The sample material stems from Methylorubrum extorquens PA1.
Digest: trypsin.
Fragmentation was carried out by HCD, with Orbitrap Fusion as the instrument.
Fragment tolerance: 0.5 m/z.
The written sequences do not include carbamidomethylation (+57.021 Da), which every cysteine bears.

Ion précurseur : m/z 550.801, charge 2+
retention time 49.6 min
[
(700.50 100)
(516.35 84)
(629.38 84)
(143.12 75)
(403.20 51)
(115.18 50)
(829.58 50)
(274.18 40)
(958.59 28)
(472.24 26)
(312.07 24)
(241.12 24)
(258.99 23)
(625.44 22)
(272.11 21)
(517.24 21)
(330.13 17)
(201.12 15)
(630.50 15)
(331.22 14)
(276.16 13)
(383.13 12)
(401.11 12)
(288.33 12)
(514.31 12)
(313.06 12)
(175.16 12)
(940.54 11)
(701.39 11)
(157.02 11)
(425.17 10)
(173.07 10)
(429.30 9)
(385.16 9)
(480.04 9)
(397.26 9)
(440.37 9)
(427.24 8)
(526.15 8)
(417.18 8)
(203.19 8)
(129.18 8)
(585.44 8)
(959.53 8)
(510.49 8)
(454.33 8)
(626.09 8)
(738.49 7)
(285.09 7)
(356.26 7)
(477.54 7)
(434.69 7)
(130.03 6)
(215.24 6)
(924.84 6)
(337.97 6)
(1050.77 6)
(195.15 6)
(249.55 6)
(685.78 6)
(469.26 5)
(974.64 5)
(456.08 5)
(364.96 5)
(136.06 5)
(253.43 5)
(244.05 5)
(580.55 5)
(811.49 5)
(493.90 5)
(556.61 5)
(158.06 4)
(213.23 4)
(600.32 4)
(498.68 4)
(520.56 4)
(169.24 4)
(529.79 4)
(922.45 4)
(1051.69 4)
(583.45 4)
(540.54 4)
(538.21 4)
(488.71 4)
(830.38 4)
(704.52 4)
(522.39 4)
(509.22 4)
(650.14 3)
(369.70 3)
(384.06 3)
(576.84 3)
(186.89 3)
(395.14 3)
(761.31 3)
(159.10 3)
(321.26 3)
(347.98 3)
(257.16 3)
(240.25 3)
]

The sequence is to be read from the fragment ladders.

The neutral mass calculated from the precursor m/z 550.801 and charge 2+ is 1099.587 Da.

Starting from water plus a proton (19.018), the y series reads from the C-terminus:
y1 175.16: +156.14 = R
y2 274.18: +99.02 = V
y3 403.20: +129.02 = E
y4 516.35: +113.15 = L/I
y5 629.38: +113.03 = L/I
y6 700.50: +71.12 = A
y7 829.58: +129.08 = E
y8 958.59: +129.01 = E
Beyond the last y ion, up to the whole peptide (MH+): 142.00 = a mass that would fit A + A

b series, read from the N-terminus, beginning at a proton (1.007):
b2 143.12: +142.11 = a mass that would fit A + A
b3 272.11: +128.99 = E
b4 401.11: +129.00 = E
b5 472.24: +71.13 = A
b6 585.44: +113.20 = L/I

Reading, N- to C-terminus: [142.11]EEALLEVR (unresolved stretches are given as masses). Each L may be isoleucine.

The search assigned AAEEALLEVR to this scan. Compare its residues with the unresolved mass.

- AA: calculated 142.074, observed 142.11
Peptide mass: 1099.587 Da (calculated).

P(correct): 99%
Assignments: {"115.18": "a2+", "143.12": "b2+", "175.16": "y1+", "257.16": "y2-NH3+", "272.11": "b3+", "274.18": "y2+", "383.13": "b4-H2O+", "384.06": "b4-H2O+ iso1", "385.16": "y3-H2O+", "401.11": "b4+", "403.20": "y3+", "472.24": "b5+", "480.04": "y8++", "516.35": "y4+", "517.24": "y4+ iso1", "585.44": "b6+", "629.38": "y5+", "630.50": "y5+ iso1", "700.50": "y6+", "701.39": "y6+ iso1", "811.49": "y7-H2O+", "829.58": "y7+", "940.54": "y8-H2O+", "958.59": "y8+", "959.53": "y8+ iso1"}